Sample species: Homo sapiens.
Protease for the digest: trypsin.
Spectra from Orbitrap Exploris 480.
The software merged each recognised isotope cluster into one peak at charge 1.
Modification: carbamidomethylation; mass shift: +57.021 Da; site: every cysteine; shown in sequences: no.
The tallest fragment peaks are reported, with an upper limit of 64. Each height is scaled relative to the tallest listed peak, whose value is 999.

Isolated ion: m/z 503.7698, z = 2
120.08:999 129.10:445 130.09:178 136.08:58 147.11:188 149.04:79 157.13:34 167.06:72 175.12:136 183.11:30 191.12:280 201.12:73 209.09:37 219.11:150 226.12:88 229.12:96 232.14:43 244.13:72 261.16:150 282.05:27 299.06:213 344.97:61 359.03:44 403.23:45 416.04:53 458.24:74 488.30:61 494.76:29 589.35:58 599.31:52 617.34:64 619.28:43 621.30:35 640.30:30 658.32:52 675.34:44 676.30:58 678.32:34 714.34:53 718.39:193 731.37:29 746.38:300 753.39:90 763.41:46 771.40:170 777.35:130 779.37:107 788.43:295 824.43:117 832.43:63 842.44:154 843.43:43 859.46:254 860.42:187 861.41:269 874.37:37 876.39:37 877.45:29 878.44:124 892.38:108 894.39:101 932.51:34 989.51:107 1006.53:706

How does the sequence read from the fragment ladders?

Since the precursor at m/z 503.7698 has charge 2+, its neutral mass is 1005.525 Da.

The y series goes from the C-terminus, and its starting value is water plus a proton (19.018):
y1 147.11: +128.09 = K
y2 261.16: +114.05 = N
y? 675.34: +414.18 = residues left unassigned
y? 788.43: +113.09 = L/I
y? 859.46: +71.03 = A
Remaining mass between the last y ion and MH+: 147.07 = F

From the N-terminus, the b series, with one proton (1.007) as its origin:
b2 219.11: +218.10 = perhaps A + F (order unknown)
b4 488.30: +269.19 = perhaps L/I + R (order unknown)
b5 617.34: +129.04 = E
b6 746.38: +129.04 = E
b7 860.42: +114.04 = N
End of the b ladder to MH+ - H2O: 128.10 = K

b 488.30 plus y 675.34 differs from the neutral mass plus two protons by 156.10 = R

Matched to FALREENK, 1005.524 Da calc. Telling L from I takes more than these masses.

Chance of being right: 99%
Peak annotations:
  120.08 immonium F
  129.10 y1-H2O
  130.09 y1-NH3
  147.11 y1
  191.12 a2
  219.11 b2
  244.13 y2-NH3
  261.16 y2
  488.30 b4
  494.76 precursor-H2O^2
  589.35 a5
  617.34 b5
  658.32 y5-NH3
  675.34 y5
  718.39 a6
  746.38 b6
  771.40 y6-NH3
  788.43 y6
  832.43 a7
  859.46 y7
  860.42 b7
  1006.53 precursor